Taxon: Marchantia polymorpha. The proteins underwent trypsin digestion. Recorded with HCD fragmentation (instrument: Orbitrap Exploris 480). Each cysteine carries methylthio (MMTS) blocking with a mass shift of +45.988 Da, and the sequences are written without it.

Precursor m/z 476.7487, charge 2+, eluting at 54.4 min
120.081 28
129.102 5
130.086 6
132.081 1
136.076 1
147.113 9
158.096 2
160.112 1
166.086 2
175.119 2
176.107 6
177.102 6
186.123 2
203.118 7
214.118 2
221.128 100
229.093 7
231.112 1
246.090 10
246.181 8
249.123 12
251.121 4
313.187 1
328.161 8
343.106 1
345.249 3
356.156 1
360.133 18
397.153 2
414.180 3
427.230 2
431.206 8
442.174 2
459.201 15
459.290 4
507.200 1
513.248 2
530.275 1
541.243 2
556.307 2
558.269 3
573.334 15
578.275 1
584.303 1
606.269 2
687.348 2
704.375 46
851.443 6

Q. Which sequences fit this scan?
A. TFMNNVVK - near certain, 99%

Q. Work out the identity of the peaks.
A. 147.113 is y1, 246.181 is y2, 345.249 is y3, 459.290 is y4, 573.334 is y5, 704.375 is y6, 851.443 is y7, 249.123 is b2, 129.102 is y1-H2O, 130.086 is y1-NH3, 556.307 is y5-NH3, 687.348 is y6-NH3, 231.112 is b2-H2O, 221.128 is a2, 186.123 is internal-NV-CO, 214.118 is internal-NV, 229.093 is internal-NN, 246.090 is internal-MN, 313.187 is internal-NVV, 328.161 is internal-NNV, 360.133 is internal-MNN, 427.230 is internal-NNVV, 459.201 is internal-MNNV, 507.200 is internal-FMNN, 120.081 is imm. F

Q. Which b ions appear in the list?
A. b2.

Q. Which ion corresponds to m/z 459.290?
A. The identity of the m/z 459.290 peak is y4: the last 4 residues (NVVK), charge 1+.

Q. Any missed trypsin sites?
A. Missed sites: 0.

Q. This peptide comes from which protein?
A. Cullin-associated NEDD8-dissociated protein 1 (Mp_1g02440, A0AAF6AKQ6), residues 1203 to 1210 (shared; other genes: 1).